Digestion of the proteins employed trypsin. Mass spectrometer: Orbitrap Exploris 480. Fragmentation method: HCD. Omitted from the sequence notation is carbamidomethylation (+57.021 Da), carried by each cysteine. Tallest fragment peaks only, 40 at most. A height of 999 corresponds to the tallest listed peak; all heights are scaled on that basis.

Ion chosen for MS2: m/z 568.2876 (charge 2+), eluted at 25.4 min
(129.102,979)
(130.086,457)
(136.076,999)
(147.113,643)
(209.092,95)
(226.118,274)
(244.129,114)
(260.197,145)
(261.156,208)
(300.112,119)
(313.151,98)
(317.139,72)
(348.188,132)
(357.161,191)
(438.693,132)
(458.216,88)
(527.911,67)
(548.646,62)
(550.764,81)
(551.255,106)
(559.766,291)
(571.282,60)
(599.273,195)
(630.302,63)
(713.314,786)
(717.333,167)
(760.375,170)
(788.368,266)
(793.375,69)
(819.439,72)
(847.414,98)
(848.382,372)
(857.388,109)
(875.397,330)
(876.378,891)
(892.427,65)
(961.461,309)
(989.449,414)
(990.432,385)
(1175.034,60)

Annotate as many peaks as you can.
| m/z | ion |
|---|---|
| 147.11 | y1 +K |
| 260.20 | y2 +I |
| 819.44 | y7 |
| 317.14 | b2 +CR |
| 599.27 | b5 +PNA |
| 713.31 | b6 +N |
| 357.16 | b6²⁺ |
| 876.38 | b7 +Y |
| 438.69 | b7²⁺ |
| 129.10 | y1-H2O |
| 130.09 | y1-NH3 |
| 300.11 | b2-NH3 |
| 571.28 | a5 |
| 848.38 | a7 |
| 136.08 | imm. Y |

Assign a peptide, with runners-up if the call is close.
{"CRPNANYIK": "95%"}

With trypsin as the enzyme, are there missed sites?
Zero missed sites.

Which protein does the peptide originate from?
EIF-2-alpha kinase activator GCN1 (LOC113504678, A0A7E5WRW0), residues 237 to 245.

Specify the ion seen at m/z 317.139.
m/z 317.139, ion b2, the first 2 residues (CR), charge 1+.